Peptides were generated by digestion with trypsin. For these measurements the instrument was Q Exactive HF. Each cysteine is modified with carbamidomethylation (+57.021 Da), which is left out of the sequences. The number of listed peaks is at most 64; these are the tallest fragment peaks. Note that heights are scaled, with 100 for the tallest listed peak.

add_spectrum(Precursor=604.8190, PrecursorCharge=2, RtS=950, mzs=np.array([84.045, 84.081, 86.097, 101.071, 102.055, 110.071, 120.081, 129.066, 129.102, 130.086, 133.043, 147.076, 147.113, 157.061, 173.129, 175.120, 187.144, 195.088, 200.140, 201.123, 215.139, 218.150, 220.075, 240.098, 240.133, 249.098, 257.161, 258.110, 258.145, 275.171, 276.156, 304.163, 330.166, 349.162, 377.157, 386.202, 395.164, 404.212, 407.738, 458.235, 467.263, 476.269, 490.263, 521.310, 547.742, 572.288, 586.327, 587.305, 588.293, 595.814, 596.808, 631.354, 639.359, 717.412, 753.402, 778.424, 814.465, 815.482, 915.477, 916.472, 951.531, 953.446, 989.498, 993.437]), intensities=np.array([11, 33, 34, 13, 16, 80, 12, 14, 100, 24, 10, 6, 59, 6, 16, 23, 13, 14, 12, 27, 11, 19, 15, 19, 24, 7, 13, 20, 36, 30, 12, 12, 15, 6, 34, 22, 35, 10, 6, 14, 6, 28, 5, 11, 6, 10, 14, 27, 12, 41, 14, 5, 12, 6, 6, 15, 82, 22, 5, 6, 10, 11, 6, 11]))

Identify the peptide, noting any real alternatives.
#1 EQHPAVATVEK | 99%

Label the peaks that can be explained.
84.045	immonium E-H2O
84.081	immonium K-NH3
101.071	immonium Q
102.055	a1
110.071	immonium H
129.102	y1-H2O
130.086	y1-NH3
147.113	y1
173.129	internal TV-CO
201.123	internal TV
240.098	b2-H2O
258.110	b2
258.145	y2-H2O
276.156	y2
330.166	internal TVE
377.157	b3-H2O
395.164	b3
407.738	y8++
458.235	b9-H2O++
467.263	y9-H2O++
476.269	y4
595.814	parent-H2O++
717.412	y7
814.465	y8
915.477	b9-H2O
916.472	b9-H2O isotope
951.531	y9

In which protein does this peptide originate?
Apolipoprotein D (100118091, A0A7M7GC72), residues 150 to 160.

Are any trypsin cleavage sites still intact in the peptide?
No, none.

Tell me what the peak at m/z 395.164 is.
The peak at m/z 395.164 is assigned to b3, which represents the first 3 residues (EQH), charge 1+.